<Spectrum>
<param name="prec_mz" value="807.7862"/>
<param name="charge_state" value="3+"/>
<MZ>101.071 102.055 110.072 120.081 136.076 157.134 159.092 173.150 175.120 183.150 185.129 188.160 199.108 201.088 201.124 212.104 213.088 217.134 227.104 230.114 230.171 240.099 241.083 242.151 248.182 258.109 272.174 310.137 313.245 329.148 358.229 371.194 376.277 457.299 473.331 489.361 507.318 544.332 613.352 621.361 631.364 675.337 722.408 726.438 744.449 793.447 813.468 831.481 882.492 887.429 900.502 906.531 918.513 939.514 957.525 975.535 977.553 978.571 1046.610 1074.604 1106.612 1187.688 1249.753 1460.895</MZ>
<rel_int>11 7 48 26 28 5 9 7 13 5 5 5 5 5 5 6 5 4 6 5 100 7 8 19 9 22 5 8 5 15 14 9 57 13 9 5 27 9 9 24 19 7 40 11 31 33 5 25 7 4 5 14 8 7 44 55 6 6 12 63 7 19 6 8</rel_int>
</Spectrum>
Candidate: (+229.16)-QVSSLSSGVIQEALATNMK(+229.16)
How sure: 99%
Mods: a TMT 6/10/11-plex tag on the N-terminus and a TMT 6/10/11-plex tag on K19 | Bonds covered: 17 of 18 | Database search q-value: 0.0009 | Protein: Microtubule-actin cross-linking factor 1, isoforms 1/2/3/4/5 (MACF1, Q9UPN3) | Protein positions: 4139-4157 | Observed mass: 2420.337 Da
Matched peaks:
| m/z | ion |
|---|---|
| 376.277 | y1 +K(+229.16) |
| 507.318 | y2 +M |
| 621.361 | y3 +N |
| 722.408 | y4 +T |
| 793.447 | y5 +A |
| 906.531 | y6 +L |
| 1106.612 | y8 +EA |
| 939.514 | y16++ |
| 358.229 | b1 +(+229.16)-Q |
| 457.299 | b2 +V |
| 544.332 | b3 +S |
| 631.364 | b4 +S |
| 744.449 | b5 +L |
| 831.481 | b6 +S |
| 918.513 | b7 +S |
| 975.535 | b8 +G |
| 1074.604 | b9 +V |
| 1187.688 | b10 +I |
| 613.352 | b4-H2O |
| 726.438 | b5-H2O |
| 813.468 | b6-H2O |
| 900.502 | b7-H2O |
| 957.525 | b8-H2O |
| 1046.610 | a9 |
| 157.134 | AL-CO internal |
| 185.129 | AL internal |
| 201.088 | EA internal |
| 201.124 | SL internal |
| 230.114 | QE-CO internal |
| 240.099 | QE-H2O internal |
| 242.151 | IQ internal |
| 258.109 | QE internal |
| 329.148 | QEA internal |
| 371.194 | IQE internal |
| 101.071 | imm Q |
| 102.055 | imm E |
| 230.171 | whole tag |

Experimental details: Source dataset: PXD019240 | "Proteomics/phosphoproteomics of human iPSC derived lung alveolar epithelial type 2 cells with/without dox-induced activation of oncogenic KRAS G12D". Derived from Homo sapiens. The sample: strain: iPSC line with NKX2-1 GFP and SFTPC tdTomato reporters; material: iPSC-derived alveolar epithelial type 2 cells; genotype: doxycycline-inducible KRAS G12D in AAVS1; extract: whole proteome; tmt mix: doxycycline vs vehicle. The peptides come from proteins digested with trypsin. What were the spectra measured on? Q Exactive HF-X. Fragments with a clear isotope pattern were recalculated as singly charged ions.